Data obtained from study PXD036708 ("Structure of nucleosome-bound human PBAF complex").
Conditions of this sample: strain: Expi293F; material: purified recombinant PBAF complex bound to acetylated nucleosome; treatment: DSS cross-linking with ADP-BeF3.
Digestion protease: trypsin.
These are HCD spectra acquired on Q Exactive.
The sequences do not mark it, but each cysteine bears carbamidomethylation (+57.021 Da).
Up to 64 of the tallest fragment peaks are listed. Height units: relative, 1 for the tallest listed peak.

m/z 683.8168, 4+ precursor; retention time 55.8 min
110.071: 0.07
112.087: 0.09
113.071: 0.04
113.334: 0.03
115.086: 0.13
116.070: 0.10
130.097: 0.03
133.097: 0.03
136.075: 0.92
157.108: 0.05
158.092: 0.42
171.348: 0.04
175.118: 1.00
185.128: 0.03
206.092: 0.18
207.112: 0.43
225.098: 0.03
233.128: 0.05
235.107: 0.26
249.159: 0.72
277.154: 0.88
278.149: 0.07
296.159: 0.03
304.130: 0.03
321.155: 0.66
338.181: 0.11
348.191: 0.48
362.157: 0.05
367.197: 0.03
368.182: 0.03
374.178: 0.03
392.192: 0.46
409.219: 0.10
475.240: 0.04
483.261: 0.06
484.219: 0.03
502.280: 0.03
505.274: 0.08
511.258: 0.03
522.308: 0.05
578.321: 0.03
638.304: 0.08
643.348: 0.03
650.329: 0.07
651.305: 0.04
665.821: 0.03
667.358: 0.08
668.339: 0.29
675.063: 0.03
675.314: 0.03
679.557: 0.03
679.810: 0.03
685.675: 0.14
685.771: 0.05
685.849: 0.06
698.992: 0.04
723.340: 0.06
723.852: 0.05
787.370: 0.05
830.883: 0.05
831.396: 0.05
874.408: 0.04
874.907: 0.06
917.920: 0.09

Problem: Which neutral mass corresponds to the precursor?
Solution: Evaluating 4 × (m/z − 1.00728) gives 2731.238 Da.

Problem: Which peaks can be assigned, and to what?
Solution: 175.118 (y1 +R), 502.280 (y4 +PVM), 665.821 (y10(2+)), 723.340 (y11(2+) +D), 787.370 (y12(2+) +Q), 830.883 (y13(2+) +S), 874.408 (y14(2+) +S), 917.920 (y15(2+) +S), 698.992 (y17(3+) +PY), 225.098 (b2 +SH), 362.157 (b3 +H), 475.240 (b4 +I), 638.304 (b5 +Y), 368.182 (b6(2+) +P), 157.108 (y1-H2O), 158.092 (y1-NH3), 484.219 (b8-H2O(2+)), 679.557 (precursor-NH3(4+)), 110.071 (imm H), 112.087 (imm R-NH3), 136.075 (imm Y), 679.810 (precursor-NH3(4+) iso1), 874.907 (y14(2+) iso1)

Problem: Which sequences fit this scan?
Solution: SHHIYPYSSSQDDEEWLRPVMR
Probability correct: 0.99
Close rivals: n/a

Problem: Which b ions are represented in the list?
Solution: b2, b3, b4, b5 and b6.

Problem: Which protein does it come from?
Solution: SWI/SNF complex subunit SMARCC1 (SMARCC1, Q92922), residues 203 to 224.